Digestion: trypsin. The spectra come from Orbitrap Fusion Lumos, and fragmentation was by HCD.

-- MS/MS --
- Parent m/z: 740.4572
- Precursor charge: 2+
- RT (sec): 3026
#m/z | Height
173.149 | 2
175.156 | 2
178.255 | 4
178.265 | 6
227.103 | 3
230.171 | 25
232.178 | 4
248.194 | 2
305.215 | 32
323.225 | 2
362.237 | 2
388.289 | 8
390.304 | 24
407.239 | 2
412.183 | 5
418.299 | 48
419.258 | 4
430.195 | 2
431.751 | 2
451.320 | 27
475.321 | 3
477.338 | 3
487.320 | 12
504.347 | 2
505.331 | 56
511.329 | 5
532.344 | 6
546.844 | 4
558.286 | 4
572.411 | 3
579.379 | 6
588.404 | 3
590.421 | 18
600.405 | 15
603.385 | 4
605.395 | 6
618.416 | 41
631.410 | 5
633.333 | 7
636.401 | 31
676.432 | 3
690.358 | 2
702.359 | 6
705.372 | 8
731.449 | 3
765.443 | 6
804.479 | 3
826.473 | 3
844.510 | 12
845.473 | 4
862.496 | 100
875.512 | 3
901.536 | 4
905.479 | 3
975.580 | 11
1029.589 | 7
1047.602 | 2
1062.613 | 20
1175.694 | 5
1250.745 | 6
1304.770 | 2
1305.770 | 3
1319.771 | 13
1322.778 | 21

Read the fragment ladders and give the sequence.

Neutral mass 1478.900 Da (precursor m/z 740.4572, 2+).

Series: y; read from: C-terminus; start: water plus a proton (19.018):
y1 451.320: +432.302 = K(+304.21)
y2 579.379: +128.059 = Q
y3 636.401: +57.022 = G
y4 765.443: +129.042 = E
y5 862.496: +97.053 = P
y6 975.580: +113.084 = L/I
y7 1062.613: +87.033 = S
Whole peptide (MH+) minus the last y ion: 417.29 = L/I with the terminal +304.21

b fragments, read from the N-terminus, starting with one proton (1.007):
b1 418.299: +417.292 = L/I with the terminal +304.21
b2 505.331: +87.032 = S
b3 618.416: +113.085 = L/I
b5 844.510: +226.094 = a gap, perhaps E + P
b6 901.536: +57.026 = G
b7 1029.589: +128.053 = Q
(MH+ - H2O) less the final b ion: 432.31 = K(+304.21)

It matches [TMTpro]-ISLPEGQK[TMTpro], which is 1478.895 Da by calculation. Note that the steps do not separate L from I.

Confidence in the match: confident
Labelled peaks: {"internal PE": 227.10, "cleaved tag": 305.22, "a1": 390.30, "internal PEGQ": 412.18, "b1": 418.30, "y5++": 431.75, "y1": 451.32, "a2": 477.34, "b2-H2O": 487.32, "b2": 505.33, "y2": 579.38, "a3": 590.42, "b3-H2O": 600.41, "b3": 618.42, "y3": 636.40, "precursor-H2O++": 731.45, "y4": 765.44, "b5": 844.51, "y5-NH3": 845.47, "y5": 862.50, "b6": 901.54, "y6": 975.58, "b7": 1029.59, "y7": 1062.61}